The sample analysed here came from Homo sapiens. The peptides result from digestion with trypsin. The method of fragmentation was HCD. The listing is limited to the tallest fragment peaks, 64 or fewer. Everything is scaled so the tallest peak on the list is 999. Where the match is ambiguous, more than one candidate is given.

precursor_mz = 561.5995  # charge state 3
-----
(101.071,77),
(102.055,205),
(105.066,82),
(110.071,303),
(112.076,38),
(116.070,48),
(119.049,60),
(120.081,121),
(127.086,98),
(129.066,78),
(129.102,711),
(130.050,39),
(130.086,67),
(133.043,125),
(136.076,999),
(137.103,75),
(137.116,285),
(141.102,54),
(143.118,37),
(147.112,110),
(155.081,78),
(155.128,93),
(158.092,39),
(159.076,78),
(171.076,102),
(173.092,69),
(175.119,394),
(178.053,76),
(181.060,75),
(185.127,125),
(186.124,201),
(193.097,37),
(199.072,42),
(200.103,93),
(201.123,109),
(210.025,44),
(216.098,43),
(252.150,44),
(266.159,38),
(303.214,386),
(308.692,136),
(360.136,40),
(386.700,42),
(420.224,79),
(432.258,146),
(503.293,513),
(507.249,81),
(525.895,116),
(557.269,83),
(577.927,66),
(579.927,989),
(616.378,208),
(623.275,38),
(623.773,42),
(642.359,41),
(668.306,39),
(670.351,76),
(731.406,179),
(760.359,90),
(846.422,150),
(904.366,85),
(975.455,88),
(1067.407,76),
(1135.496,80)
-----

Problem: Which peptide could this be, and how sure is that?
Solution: YGKAQC[Carbamidomethyl]EDDLAEKR (confident, 99%)

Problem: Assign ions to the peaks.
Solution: imm. Q = 101.07, imm. E = 102.06, imm. C(cam) = 133.04, imm. Y = 136.08, y1-NH3 = 158.09, y1 = 175.12, a2 = 193.10, y4^2 = 252.15, y2 = 303.21, y5^2 = 308.69, AQC[Carbamidomethyl] internal = 360.14, b4 = 420.22, y3 = 432.26, y4 = 503.29, y5 = 616.38, y10-H2O^2 = 623.28, y10-NH3^2 = 623.77, y6 = 731.41, y13^2 = 760.36, b9 = 1067.41, y9 = 1135.50

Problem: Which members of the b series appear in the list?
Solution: b4 and b9.

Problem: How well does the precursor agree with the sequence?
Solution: The m/z should be 561.5983 in theory, so the error is +2.2 ppm.